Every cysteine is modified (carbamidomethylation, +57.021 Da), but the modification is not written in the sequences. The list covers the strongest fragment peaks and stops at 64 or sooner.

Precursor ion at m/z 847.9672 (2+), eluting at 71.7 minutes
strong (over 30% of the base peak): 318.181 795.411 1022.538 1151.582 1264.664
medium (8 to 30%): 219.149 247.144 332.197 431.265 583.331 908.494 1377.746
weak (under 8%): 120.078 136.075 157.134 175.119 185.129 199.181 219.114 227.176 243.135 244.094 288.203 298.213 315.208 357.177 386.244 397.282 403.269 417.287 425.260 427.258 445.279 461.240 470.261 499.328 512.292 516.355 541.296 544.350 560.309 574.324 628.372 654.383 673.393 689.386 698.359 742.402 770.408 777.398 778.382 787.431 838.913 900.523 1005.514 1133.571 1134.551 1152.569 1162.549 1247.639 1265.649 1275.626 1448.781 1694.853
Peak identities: y1 (175.119) | y2 (288.203) | y3 (425.260) | y4 (512.292) | y5 (583.331) | y6 (698.359) | y7 (795.411) | y8 (908.494) | y9 (1022.538) | y10 (1151.582) | y11 (1264.664) | y12 (1377.746) | y13 (1448.781) | b2 (247.144) | b3 (318.181) | b4 (431.265) | b5 (544.350) | b6 (673.393) | b7 (787.431) | b8 (900.523) | y7-18 (777.398) | y7-17 (778.382) | y9-17 (1005.514) | y10-18 (1133.571) | y10-17 (1134.551) | y11-17 (1247.639) | b7-17 (770.408) | a2 (219.149) | a4 (403.269) | a5 (516.355) | int(AL-28) (157.134) | int(AL) (185.129) | int(LL-28) (199.181) | int(FA) (219.114) | int(LL) (227.176) | int(LE) (243.135) | int(EN) (244.094) | int(ALL) (298.213) | int(FAL) (332.197) | int(LEN) (357.177) | int(ALLE) (427.258) | int(FALL) (445.279) | int(LLEN) (470.261)
Peptide call: VFALLENLPDASHLR (0.99)
Modified residues: none
Chemical formula: C77H123N21O22
Precursor mass error: +2.8 ppm
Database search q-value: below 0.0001
Source protein: Uncharacterized protein (SMACR_03336, A0A8S8ZG01)
Organism: Sordaria macrospora
Measured neutral mass: 1693.920 Da

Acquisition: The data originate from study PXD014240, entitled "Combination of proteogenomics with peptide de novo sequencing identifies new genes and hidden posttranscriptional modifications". Sampled organism(s): Sordaria macrospora. The sample: strain: R19027 (wild type); genotype: wild type; genome: PRJNA391581; material: mycelium; time: 7 days; medium: BMM liquid medium; method: trypsin digestion, pH 8. Enzyme: trypsin.